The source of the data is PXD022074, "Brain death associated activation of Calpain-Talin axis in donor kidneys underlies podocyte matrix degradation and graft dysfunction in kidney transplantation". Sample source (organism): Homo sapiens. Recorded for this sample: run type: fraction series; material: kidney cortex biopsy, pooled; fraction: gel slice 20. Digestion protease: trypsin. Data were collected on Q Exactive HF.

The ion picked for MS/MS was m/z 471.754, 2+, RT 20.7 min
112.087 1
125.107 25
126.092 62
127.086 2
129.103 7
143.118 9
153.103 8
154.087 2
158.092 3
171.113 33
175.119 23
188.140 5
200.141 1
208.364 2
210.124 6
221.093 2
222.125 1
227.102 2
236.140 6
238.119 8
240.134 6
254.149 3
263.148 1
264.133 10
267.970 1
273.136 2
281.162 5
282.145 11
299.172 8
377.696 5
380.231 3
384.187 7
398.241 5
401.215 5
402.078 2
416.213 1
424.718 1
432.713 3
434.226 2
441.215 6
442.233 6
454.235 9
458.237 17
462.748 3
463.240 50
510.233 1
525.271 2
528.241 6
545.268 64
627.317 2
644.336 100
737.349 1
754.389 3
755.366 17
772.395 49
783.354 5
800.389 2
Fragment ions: 112.087 is Imm-R-NH3, 143.118 is a2+, 153.103 is b2-H2O+, 158.092 is y1-NH3+, 171.113 is b2+, 175.119 is y1+, 227.102 is internal EP, 281.162 is b4-H2O+, 299.172 is b4+, 377.696 is y7-H2O++, 384.187 is y3-NH3+, 401.215 is y3+, 462.748 is parent-H2O++, 463.240 is parent-NH3++, 525.271 is b6-NH3+, 644.336 is y5+, 754.389 is y7-H2O+, 755.366 is y7-NH3+, 772.395 is y7+
Possible identities: {"GLAGDKEPR": 0.90}
Modified residues: none
Formula: C39H67N13O14
Explained intensity: 53%
Backbone bonds with an ion: 4 of 8
Source protein: E3 ubiquitin-protein ligase MARCHF9 (MARCHF9, Q86YJ5)
Residues: 67-75
Protein's organism: Homo sapiens
Stretches of unproven order: G1-L2, A3-G4, D5-K6, E7-P8